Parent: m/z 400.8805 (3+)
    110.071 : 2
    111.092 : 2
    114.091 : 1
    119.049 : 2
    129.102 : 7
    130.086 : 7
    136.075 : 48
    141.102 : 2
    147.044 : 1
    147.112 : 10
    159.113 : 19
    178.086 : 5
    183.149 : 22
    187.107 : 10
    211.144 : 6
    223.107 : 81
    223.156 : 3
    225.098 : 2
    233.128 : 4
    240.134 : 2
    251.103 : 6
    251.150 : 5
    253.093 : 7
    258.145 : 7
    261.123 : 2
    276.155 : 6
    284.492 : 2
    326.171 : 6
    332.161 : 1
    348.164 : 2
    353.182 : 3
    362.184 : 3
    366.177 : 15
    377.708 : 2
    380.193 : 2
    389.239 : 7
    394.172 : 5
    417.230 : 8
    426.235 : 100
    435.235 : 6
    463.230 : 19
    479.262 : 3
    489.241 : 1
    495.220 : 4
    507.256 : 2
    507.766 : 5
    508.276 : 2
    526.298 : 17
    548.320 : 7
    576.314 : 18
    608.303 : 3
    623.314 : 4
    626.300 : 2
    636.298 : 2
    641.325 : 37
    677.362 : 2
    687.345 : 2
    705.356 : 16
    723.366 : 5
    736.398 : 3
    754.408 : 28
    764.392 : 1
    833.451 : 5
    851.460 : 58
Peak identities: immonium H 110.071, y1-H2O 129.102, y1-NH3 130.086, immonium Y 136.075, y1 147.112, a2 159.113, internal PI-CO 183.149, b2 187.107, internal PI 211.144, internal SY-CO 223.107, internal HI-CO 223.156, internal DH-CO 225.098, internal YP-CO 233.128, internal SY 251.103, internal HI 251.150, internal DH 253.093, y2-H2O 258.145, internal YP 261.123, y2 276.155, y7^3 284.492, internal PID 326.171, b3-H2O 332.161, internal HIE-H2O 362.184, internal IDH 366.177, y6^2 377.708, internal HIE 380.193, y3 389.239, y7-H2O^2 417.230, y7^2 426.235, internal PIDH 463.230, internal IDHI 479.262, internal DHIE 495.220, y8^2 507.766, y4 526.298, internal PIDHI 576.314, y5-H2O 623.314, y5 641.325, internal PIDHIE 705.356, y6-H2O 736.398, y6 754.408, y7-H2O 833.451, y7 851.460
Match: VSYPIDHIEK [confident]
Error: +0.9 ppm | Matched intensity: 91% | Cleavages seen: 8 of 9 | Observed mass: 1199.620 Da

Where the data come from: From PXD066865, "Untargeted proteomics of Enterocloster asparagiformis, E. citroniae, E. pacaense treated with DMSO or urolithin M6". Experimental condition: material: cell lysate; treatment: vehicle (DMSO); time: 4 h. Peptides were produced with trypsin as the protease. Measurements were performed with Orbitrap Fusion as the instrument.